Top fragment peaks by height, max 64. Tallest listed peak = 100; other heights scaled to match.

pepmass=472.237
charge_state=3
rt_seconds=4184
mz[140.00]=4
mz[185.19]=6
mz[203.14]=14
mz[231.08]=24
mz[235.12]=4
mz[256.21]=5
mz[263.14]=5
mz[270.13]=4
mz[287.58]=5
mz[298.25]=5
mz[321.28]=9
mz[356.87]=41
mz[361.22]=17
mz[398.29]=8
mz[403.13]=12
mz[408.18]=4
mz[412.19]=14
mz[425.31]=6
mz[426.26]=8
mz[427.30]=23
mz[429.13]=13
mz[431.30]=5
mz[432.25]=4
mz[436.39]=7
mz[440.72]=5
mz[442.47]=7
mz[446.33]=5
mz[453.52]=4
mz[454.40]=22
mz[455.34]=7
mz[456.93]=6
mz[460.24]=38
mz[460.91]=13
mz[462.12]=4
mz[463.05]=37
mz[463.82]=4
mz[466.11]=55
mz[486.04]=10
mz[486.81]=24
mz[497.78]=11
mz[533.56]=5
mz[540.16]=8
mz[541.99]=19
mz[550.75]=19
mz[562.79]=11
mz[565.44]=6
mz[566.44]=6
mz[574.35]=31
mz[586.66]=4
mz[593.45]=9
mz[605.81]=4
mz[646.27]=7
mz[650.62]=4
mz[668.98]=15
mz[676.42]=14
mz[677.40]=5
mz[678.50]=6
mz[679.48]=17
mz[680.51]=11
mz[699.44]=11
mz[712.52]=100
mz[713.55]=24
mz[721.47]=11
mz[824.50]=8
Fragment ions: 185.19 y1, 298.25 b2-NH3, 361.22 y5^2+, 425.31 b3-H2O, 426.26 b3-NH3, 427.30 y3, 429.13 y6^2+, 486.81 y7^2+, 541.99 y8-H2O^2+, 550.75 y8^2+, 574.35 y4, 676.42 b5-H2O, 721.47 y5
Sequences that fit:
1. QWQDK(+8)FFNQR(+10), probability 99%
Calculated mass: 1413.6909 Da | Explained intensity: 23% | Cleavages seen: 7 of 9 | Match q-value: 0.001 | Protein: Acetolactate synthase (ilvB, A0A0H3K9N7) | Observed mass: 1413.689 Da

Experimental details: This one is from Staphylococcus aureus subsp. aureus str. Newman. Digest: trypsin. Fragmentation used: CID. Expect fragment mass errors of up to 0.5 m/z.